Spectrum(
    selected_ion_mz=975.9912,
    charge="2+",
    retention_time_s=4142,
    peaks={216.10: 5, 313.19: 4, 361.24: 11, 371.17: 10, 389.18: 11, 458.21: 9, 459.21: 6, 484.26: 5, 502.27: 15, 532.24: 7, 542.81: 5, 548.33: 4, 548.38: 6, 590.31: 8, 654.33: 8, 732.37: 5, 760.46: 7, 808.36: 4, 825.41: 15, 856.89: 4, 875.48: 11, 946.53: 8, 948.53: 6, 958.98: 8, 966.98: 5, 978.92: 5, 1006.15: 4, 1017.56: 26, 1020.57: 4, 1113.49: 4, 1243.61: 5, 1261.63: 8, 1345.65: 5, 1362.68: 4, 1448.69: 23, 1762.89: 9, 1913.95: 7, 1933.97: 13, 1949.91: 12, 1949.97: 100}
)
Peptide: GMISLSTN[Deamidated]EAADNVSVTLK, probability 95%
Modifications: deamidation on N8
Elemental formula: C81H139N21O32S
Precursor mass error: +3.2 ppm
Explained intensity: 37%
From protein: Iron complex outermembrane recepter protein (SAMN05444388_11291, A0A1M5TY00)
Protein positions: 31-49
Organism: Flavobacterium johnsoniae
Stretches of unproven order: G1-M2, N8-E9, N13-V16, T17-K19
Fragment matches:
361.24: y3
371.17: b4-H2O
389.18: b4
484.26: b5-H2O
502.27: b5
760.46: y7
825.41: y16^2
875.48: y8
946.53: y9
966.98: parent-H2O^2
1017.56: y10
1243.61: y12-H2O
1261.63: y12
1345.65: y13-NH3
1362.68: y13
1762.89: y17

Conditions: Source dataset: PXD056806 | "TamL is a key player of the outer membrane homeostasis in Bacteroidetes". organism=Flavobacterium johnsoniae. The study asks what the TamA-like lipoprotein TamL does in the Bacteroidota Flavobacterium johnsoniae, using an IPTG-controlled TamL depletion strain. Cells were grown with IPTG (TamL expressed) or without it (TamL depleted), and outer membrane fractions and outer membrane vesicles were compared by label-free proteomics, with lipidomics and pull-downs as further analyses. Proteolysis was carried out with trypsin. Acquired on timsTOF Pro.